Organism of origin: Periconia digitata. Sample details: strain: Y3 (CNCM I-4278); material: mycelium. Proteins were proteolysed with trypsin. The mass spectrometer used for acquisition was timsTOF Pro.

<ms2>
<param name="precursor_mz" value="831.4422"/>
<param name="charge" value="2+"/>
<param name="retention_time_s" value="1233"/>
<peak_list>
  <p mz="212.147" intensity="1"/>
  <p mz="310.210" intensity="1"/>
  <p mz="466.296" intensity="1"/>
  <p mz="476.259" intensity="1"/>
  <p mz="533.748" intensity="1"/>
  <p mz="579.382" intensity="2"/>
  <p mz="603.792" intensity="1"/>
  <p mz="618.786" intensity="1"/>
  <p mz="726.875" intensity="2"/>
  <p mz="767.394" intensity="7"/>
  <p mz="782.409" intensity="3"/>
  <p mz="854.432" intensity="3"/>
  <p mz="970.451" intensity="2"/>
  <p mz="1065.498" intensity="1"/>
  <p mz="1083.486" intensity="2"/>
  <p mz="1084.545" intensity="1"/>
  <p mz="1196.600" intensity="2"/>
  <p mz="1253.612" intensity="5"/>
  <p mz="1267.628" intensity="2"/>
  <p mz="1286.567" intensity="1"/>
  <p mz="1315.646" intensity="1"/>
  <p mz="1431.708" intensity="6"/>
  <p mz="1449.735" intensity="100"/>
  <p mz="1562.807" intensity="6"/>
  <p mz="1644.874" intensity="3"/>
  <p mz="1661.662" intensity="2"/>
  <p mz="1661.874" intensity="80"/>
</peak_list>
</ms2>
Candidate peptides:
1. VLPVGLNDSPGHETVK (confidence 99%)
Modified residues: none | Chemical formula: C73H120N20O24 | Theoretical neutral mass: 1660.8784 Da | Matched intensity: 92% | Bonds covered: 10 of 15 | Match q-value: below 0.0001 | From protein: Casein kinase II subunit beta (PDIGIT_LOCUS895, A0A9W4U3V5) | Residues whose order the peaks leave open: N7-D8, P10-H12, T14-K16
What each peak is: y14 = 1449.735, precursor = 1661.874, y7 = 767.394, y14-18 = 1431.708, y15 = 1562.807, y12 = 1253.612, y8 = 854.432, b6 = 579.382, y10 = 1083.486, y11 = 1196.600, b5 = 466.296, b3 = 310.210, y12-17^2+ = 618.786, y4 = 476.259, y10-17^2+ = 533.748, b13 = 1315.646, y10-18 = 1065.498